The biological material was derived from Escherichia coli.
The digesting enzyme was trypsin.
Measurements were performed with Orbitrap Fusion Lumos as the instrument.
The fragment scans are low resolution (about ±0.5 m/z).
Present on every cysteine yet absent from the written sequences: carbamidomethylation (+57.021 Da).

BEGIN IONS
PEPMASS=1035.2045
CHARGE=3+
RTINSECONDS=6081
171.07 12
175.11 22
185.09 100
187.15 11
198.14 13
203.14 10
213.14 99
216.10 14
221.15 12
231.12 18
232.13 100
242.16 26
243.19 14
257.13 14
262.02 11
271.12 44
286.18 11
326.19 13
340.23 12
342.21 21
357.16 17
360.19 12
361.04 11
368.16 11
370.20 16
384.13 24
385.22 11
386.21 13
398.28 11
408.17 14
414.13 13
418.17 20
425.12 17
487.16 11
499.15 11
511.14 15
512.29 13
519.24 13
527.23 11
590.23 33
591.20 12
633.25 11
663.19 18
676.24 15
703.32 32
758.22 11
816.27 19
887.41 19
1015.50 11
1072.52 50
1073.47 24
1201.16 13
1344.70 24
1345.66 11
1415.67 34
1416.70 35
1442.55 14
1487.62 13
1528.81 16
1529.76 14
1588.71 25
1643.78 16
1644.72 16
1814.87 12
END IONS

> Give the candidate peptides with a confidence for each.
VIETFGASEGGNKGIDIAGSKGQAIIATADGR
Match confidence: confident
Also possible: none

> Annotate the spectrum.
{"175.11": "y(1)", "185.09": "a(2)", "213.14": "b(2)", "232.13": "y(2)", "342.21": "b(3)", "418.17": "y(4)", "425.12": "b(4)-18", "519.24": "y(5)", "590.23": "y(6) or b(5)", "703.32": "y(7)", "816.27": "y(8)", "887.41": "y(9)", "1015.50": "y(10)", "1072.52": "y(11)", "1073.47": "y(11) isotope", "1201.16": "b(25)^2", "1344.70": "y(14)", "1345.66": "y(14) isotope", "1415.67": "y(15)", "1416.70": "y(15) isotope", "1528.81": "y(16)", "1529.76": "y(16) isotope", "1643.78": "y(17)", "1644.72": "y(17) isotope"}

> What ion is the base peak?
The ion a(2) accounts for m/z 185.09: the first 2 residues (VI), charge 1+, minus CO.

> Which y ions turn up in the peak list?
y1, y2, y4, y5, y7, y8, y9, y10, y11, y14, y15, y16 and y17.

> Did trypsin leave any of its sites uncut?
Missed sites: 2, after K13 and K21.